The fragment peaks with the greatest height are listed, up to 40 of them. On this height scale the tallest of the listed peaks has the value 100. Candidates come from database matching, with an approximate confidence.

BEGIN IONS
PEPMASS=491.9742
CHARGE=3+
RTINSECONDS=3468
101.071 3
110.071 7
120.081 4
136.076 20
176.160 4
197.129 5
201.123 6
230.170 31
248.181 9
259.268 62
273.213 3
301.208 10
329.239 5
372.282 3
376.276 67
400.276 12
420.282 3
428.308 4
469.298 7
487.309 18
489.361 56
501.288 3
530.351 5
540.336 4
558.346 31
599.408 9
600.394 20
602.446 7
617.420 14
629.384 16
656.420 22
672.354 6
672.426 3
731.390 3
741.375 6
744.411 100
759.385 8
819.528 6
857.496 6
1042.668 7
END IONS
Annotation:
mz,ion
376.28,y1
489.36,y2
617.42,y3
301.21,b1
400.28,b2
487.31,b3
558.35,b4
629.38,b5
744.41,b6
857.50,b7
599.41,y3-18
600.39,y3-17
469.30,b3-18
540.34,b4-18
273.21,a1
372.28,a2
530.35,a4
101.07,Imm-Q
230.17,cleaved tag
ID: [+229.1629]-AVSAADLQLK[+229.1629] [0.70]; else [+229.1629]-AVSAADIQLK[+229.1629] [0.30]
Neutral mass: 1472.901 Da

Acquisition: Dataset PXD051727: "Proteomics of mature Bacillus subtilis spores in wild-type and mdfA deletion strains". Sample origin: Bacillus subtilis PY79. Sample conditions: strain: PY79; material: mature spores; extract: high pH reversed-phase peptide fraction; fraction: 5. The protein sample was treated with trypsin for digestion. Instrument = Orbitrap Fusion.